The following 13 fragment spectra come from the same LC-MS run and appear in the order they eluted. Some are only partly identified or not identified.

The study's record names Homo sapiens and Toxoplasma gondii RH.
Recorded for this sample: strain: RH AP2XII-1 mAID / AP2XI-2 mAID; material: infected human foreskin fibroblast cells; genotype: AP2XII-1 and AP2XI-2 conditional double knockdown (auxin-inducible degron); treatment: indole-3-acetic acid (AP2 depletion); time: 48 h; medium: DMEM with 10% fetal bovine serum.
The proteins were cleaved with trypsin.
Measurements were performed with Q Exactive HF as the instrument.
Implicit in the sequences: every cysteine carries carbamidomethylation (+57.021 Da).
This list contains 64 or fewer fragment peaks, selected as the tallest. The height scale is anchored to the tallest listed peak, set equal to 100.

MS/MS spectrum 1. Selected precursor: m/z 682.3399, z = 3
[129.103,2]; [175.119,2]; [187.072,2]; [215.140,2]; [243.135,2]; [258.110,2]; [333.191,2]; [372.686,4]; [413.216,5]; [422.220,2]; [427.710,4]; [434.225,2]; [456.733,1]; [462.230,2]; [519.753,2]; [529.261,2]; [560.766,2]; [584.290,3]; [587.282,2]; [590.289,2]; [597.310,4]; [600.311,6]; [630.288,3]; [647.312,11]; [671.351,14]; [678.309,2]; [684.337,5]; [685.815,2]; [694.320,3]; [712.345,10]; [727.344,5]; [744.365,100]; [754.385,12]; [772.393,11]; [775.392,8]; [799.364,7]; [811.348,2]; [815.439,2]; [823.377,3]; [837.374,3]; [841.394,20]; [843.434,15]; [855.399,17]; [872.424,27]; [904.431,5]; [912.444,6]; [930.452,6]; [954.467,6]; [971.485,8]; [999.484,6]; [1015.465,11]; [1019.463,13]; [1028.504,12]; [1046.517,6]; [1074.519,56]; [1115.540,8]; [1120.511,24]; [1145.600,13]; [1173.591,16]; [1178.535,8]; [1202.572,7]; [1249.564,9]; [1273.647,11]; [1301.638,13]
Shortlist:
1. RQDSLATASSGVQPGQESAR | 98%
Mass error: +2.2 ppm; Bonds covered: 14 of 19; Source protein: WD-40 repeat protein (TGRH88_042340, A0A7J6K031)
Fragment ions: 175.119: y1, 258.110: internal QE, 333.191: y3, 372.686: y7²⁺, 413.216: b8-H2O²⁺, 422.220: b8²⁺, 427.710: y8-H2O²⁺, 456.733: b9-H2O²⁺, 462.230: y4, 590.289: y5, 600.311: b5, 630.288: y6-NH3, 647.312: y6, 671.351: b6, 727.344: y7-NH3, 744.365: y7, 754.385: b7-H2O, 772.393: b7, 815.439: a8, 843.434: b8, 855.399: y8-NH3, 872.424: y8, 912.444: b9-H2O, 930.452: b9, 954.467: y9-NH3, 971.485: y9, 999.484: b10-H2O, 1028.504: y10, 1046.517: a11, 1074.519: b11, 1115.540: y11, 1145.600: a12, 1173.591: b12, 1202.572: y12, 1273.647: a13, 1301.638: b13

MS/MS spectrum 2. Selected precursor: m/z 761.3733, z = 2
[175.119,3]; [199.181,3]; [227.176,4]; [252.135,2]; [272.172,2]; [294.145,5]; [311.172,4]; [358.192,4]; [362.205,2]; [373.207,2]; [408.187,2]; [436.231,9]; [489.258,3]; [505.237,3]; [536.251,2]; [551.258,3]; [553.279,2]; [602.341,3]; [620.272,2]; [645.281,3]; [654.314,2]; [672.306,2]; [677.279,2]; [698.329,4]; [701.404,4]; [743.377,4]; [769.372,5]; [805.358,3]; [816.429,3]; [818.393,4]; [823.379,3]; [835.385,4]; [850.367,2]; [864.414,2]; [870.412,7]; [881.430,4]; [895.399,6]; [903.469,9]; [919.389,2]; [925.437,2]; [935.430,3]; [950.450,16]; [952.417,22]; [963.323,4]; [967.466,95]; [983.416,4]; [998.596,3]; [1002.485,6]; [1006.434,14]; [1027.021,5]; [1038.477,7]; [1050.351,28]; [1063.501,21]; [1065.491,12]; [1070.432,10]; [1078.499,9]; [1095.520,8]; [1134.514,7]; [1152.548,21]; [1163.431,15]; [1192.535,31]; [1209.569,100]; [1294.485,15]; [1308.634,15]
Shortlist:
1. GSALQLGFQDGGESR | 65%
Fragment ions: 175.119: y1, 311.172: b4-H2O, 505.237: y5, 620.272: y6, 895.399: y8, 952.417: y9, 1065.491: y10
Apparently also in the isolation window: NPVGGQPTAFDFNR [z=2] - 436.231: y3, 551.258: y4, 553.279: b6, 698.329: y5, 870.412: y7, 967.466: y8, 1095.520: y9, 1152.548: y10, 1209.569: y11, 1308.634: y12

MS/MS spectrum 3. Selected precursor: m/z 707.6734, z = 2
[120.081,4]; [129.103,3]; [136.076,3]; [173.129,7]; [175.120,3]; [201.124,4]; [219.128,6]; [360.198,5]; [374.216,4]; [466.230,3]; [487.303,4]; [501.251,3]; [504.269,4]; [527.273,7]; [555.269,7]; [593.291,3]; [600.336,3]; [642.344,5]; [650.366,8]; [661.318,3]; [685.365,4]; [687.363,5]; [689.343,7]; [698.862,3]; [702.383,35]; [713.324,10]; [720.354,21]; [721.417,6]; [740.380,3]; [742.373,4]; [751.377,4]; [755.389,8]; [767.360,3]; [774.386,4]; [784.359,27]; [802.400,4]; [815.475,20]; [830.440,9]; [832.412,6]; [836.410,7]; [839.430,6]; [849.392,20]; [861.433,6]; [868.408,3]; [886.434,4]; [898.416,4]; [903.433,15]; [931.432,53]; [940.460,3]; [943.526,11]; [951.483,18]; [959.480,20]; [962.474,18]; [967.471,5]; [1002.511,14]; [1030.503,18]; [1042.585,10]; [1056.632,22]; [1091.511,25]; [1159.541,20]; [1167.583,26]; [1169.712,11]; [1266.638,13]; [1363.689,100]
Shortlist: unknown
Part of the spectrum fits: TVFVGNHPVSETEAYIAQR [z=3] - 175.120: y1, 201.124: b2, 374.216: y3, 650.366: y5, 951.483: y8, 1167.583: b11, 1266.638: y11, 1363.689: y12

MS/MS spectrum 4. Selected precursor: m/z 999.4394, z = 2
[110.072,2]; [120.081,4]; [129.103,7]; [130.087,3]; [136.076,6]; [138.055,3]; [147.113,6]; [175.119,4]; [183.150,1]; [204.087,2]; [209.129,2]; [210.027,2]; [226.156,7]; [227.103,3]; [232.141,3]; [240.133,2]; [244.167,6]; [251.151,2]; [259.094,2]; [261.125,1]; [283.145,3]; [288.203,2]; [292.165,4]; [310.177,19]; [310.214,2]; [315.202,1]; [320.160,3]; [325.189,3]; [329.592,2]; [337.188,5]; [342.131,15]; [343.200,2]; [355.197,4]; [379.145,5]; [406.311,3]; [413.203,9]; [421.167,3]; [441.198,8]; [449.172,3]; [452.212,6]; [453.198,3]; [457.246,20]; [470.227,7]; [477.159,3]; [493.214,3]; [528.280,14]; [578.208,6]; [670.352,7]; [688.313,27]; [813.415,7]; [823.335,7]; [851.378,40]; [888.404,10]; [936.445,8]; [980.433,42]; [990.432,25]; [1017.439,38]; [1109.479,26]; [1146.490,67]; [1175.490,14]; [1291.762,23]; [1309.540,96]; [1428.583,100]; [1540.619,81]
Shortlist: not identified

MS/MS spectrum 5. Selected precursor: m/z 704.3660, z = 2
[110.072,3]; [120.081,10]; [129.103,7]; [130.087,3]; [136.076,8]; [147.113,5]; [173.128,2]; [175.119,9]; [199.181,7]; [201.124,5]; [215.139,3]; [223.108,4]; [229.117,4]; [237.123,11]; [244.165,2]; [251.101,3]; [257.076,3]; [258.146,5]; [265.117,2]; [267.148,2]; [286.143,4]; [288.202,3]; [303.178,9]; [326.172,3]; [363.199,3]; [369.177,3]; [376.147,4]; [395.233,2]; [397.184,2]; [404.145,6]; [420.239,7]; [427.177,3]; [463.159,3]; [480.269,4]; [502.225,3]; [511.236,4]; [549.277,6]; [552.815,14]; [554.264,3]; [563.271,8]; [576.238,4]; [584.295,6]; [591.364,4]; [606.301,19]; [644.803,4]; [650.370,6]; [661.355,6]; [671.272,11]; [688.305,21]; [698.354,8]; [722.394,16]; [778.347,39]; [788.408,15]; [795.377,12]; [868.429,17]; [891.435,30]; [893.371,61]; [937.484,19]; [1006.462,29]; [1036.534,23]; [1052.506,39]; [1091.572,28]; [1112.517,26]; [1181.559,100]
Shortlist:
1. LIEDNTMGFVLR | 70%
Fragment ions: 120.081: imm. F, 175.119: y1, 199.181: a2, 288.202: y2, 591.364: y5, 722.394: y6, 937.484: y8, 1052.506: y9, 1181.559: y10

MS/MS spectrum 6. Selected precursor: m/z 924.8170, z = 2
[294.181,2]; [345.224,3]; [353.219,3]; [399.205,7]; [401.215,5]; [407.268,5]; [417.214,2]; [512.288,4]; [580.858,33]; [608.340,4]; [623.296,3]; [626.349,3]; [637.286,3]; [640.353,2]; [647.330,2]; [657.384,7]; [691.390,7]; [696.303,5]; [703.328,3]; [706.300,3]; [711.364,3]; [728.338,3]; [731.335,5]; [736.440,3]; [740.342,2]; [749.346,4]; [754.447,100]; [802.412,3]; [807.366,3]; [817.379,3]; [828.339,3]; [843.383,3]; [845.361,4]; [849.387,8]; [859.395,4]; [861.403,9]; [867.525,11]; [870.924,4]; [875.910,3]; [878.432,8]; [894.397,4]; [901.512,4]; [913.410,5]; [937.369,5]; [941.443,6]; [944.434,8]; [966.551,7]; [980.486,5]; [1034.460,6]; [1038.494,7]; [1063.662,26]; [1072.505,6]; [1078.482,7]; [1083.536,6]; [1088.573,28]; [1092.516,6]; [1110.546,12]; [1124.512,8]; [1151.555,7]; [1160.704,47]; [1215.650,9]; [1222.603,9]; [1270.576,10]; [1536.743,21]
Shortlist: not identified

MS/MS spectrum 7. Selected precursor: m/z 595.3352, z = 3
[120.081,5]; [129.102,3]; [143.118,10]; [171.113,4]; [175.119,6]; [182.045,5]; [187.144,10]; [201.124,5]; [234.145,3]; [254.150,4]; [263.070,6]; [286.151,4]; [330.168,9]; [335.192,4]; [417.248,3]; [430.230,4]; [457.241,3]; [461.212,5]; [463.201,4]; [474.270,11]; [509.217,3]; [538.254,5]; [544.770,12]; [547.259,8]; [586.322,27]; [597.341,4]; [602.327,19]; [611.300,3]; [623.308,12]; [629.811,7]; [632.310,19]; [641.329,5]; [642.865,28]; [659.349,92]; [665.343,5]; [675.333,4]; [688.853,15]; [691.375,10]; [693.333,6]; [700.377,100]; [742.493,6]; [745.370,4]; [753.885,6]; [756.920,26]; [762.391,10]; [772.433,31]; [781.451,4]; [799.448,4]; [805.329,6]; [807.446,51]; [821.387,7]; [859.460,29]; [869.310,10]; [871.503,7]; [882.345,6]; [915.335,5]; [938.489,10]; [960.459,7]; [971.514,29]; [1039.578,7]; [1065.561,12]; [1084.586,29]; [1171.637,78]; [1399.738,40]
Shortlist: unknown

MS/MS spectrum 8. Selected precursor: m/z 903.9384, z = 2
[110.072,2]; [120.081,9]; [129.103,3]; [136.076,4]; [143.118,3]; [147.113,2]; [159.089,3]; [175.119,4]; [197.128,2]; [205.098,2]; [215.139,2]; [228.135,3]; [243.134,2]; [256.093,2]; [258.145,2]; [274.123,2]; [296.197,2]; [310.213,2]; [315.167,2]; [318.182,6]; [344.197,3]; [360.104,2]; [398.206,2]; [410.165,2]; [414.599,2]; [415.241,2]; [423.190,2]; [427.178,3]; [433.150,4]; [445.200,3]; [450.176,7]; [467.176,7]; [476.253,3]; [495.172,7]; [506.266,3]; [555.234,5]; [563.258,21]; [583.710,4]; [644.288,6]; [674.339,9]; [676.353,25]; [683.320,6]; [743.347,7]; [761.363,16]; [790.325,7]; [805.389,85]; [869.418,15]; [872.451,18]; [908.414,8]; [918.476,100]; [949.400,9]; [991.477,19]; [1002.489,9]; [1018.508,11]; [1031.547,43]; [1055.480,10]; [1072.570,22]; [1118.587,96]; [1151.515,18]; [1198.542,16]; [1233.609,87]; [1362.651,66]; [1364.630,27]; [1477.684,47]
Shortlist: unassigned

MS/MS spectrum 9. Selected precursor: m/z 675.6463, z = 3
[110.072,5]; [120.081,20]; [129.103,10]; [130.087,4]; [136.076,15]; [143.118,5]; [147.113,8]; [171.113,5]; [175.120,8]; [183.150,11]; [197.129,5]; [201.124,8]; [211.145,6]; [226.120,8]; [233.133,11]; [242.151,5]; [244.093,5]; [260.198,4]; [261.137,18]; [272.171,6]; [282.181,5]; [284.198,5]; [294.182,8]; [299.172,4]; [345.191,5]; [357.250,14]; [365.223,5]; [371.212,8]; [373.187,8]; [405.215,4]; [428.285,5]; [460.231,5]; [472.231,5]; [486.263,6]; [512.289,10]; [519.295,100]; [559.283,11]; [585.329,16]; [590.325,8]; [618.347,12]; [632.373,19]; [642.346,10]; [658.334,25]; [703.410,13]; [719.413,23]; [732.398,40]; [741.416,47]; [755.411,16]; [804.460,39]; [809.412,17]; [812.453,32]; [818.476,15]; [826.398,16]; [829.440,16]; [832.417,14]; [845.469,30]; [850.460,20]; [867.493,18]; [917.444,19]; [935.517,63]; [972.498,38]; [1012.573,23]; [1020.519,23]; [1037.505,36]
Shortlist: unassigned

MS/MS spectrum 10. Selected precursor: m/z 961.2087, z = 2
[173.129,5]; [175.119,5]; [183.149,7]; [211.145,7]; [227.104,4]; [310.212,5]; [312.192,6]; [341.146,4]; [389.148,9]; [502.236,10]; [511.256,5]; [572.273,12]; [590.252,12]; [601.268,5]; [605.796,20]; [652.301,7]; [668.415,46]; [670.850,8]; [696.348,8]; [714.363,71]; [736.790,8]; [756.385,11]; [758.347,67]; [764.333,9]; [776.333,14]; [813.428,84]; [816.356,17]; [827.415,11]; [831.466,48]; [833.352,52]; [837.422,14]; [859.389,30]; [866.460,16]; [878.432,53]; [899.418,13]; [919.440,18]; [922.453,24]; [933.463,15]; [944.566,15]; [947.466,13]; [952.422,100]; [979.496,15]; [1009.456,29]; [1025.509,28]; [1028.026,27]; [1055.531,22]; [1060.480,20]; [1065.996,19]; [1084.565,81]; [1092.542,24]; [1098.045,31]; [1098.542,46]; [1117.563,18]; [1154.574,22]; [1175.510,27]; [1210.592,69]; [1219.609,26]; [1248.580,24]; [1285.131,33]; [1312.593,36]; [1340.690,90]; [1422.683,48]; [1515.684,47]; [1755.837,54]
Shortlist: no peptide assigned

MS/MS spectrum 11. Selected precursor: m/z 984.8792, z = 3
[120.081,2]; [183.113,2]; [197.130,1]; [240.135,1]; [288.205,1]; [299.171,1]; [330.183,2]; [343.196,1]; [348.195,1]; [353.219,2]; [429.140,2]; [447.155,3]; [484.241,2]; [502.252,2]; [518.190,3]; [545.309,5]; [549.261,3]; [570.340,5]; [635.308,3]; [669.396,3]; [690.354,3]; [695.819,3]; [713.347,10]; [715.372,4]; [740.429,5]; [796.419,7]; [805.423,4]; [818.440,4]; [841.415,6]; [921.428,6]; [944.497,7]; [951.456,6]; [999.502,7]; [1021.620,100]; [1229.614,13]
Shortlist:
1. FSILGSLTSATSQSQGPVAVPALAVPQLGR | 60%
Fragment ions: 120.081: imm. F, 197.130: internal PV, 299.171: internal QLG, 330.183: b3-H2O, 348.195: b3, 353.219: internal PALA, 570.340: y5, 669.396: y6, 740.429: y7, 1021.620: y10

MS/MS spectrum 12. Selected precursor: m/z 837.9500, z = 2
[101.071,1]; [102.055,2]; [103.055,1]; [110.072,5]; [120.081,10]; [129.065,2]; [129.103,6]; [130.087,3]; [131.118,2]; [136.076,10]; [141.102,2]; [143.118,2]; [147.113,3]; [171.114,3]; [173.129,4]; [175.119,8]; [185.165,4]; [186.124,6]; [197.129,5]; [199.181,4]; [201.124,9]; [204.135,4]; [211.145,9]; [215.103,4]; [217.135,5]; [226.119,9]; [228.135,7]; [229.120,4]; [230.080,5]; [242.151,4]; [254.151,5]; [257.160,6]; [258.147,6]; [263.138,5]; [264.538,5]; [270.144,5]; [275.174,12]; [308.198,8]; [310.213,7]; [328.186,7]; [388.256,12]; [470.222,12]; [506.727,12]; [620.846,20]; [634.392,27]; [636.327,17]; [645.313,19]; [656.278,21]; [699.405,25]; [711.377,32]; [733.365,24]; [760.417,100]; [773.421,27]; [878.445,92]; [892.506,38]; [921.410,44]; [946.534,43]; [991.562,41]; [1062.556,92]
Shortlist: none found

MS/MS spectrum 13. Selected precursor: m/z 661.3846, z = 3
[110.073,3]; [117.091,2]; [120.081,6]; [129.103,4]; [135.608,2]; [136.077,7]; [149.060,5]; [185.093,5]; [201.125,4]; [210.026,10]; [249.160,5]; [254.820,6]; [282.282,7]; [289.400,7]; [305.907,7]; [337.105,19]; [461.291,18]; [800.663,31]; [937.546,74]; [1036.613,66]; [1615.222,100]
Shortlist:
1. SPVTLTAYIVTSLLGYRK | 60%
Fragment ions: 129.103: y1-H2O, 136.077: imm. Y, 185.093: b2, 937.546: y8, 1036.613: y9